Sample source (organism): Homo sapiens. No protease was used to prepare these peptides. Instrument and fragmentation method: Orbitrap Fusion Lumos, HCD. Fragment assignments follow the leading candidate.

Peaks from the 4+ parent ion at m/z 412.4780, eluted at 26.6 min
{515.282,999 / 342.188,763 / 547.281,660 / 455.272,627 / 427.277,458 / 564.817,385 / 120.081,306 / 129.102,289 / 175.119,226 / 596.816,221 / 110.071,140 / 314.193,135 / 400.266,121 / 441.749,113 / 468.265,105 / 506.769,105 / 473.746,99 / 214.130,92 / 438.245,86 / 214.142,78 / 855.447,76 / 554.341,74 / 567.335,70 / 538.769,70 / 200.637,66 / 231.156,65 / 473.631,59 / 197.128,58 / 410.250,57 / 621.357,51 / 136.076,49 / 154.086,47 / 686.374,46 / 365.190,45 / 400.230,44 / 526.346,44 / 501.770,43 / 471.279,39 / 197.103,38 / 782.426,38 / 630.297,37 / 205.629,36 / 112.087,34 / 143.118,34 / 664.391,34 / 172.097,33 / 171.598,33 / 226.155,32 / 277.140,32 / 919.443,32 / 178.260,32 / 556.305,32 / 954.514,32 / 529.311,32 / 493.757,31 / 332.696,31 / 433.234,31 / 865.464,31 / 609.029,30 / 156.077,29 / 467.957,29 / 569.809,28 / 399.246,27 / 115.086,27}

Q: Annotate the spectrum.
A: 175.119 y1, 400.266 y3, 200.637 y3^2, 529.311 y4, 400.230 y6^2, 473.746 y7^2, 547.281 y8^2, 365.190 y8^3, 596.816 y9^2, 214.130 b2, 342.188 b3, 171.598 b3^2, 455.272 b4, 554.341 b5, 782.426 y6-NH3, 441.749 y7-CH4SO^2, 515.282 y8-CH4SO^2, 538.769 y8-NH3^2, 564.817 y9-CH4SO^2, 197.103 b2-NH3, 438.245 b4-NH3, 314.193 a3, 427.277 a4, 526.346 a5, 226.155 int(PK), 112.087 immonium R-NH3, 120.081 immonium F

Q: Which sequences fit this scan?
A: RGQIVFM(ox)NREPKR - 99%

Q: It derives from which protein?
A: Complement C4-A (C4A, P0C0L4), residues 512 to 524 (other genes whose proteins hold it: 1).

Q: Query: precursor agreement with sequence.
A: Computed m/z 412.4781, giving -0.4 ppm error.

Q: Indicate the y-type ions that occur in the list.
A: y1, y3, y4, y6, y7, y8 and y9.

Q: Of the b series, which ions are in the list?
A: b2, b3, b4 and b5.